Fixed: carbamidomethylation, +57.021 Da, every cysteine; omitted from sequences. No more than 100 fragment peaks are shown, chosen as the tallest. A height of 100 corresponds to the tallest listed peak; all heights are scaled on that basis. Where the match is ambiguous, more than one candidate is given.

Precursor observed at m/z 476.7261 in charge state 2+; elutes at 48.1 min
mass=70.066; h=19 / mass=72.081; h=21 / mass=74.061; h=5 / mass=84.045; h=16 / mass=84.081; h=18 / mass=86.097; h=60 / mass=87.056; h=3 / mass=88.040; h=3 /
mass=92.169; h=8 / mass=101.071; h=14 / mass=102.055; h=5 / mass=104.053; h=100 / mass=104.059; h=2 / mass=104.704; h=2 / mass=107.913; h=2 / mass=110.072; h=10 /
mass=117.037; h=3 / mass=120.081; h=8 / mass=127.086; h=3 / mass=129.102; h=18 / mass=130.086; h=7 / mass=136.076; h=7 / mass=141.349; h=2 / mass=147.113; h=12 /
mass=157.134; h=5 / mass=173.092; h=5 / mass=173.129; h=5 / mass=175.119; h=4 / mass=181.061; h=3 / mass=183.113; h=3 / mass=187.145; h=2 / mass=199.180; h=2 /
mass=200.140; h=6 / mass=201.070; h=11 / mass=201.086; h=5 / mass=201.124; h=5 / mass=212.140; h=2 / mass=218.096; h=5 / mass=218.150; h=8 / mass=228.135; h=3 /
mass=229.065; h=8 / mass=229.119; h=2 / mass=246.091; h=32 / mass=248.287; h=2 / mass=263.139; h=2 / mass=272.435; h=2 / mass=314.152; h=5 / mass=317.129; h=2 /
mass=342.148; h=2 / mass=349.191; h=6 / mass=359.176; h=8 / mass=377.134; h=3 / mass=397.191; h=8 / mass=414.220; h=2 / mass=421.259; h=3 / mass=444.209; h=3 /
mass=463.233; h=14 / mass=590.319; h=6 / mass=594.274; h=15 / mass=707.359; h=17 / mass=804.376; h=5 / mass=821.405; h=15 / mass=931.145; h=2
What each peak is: y1+ +K (147.113), y2+ +A (218.150), y3+ +M (349.191), y4+ +N (463.233), y5+ +M (594.274), y6+ +L (707.359), y7+ +N (821.405), b2+ +MN (246.091), b3+ +L (359.176), y1-H2O+ (129.102), y1-NH3+ (130.086), y2-H2O+ (200.140), y2-NH3+ (201.124), y7-NH3+ (804.376), b2-NH3+ (229.065), b3-NH3+ (342.148), a2+ (218.096), int(NL) (228.135), int(NMA) (317.129), int(MNM) (377.134), K-NH3 immonium (84.081), L/I immonium (86.097), N immonium (87.056), M immonium (104.053)
What it could be:
1. MNLMNMAK	high
Precursor mass error: +3.8 ppm
Cleavages seen: 7 of 7
Order not fixed by the main ion series: none

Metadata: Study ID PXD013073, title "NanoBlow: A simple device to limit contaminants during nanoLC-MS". The sample material stems from Mus musculus. Recorded for this sample: material: brain tryptic digest; dose: 100 ng peptide injected. Digestion was done with trypsin. The mass spectrometer used was Q Exactive, with HCD as the fragmentation method.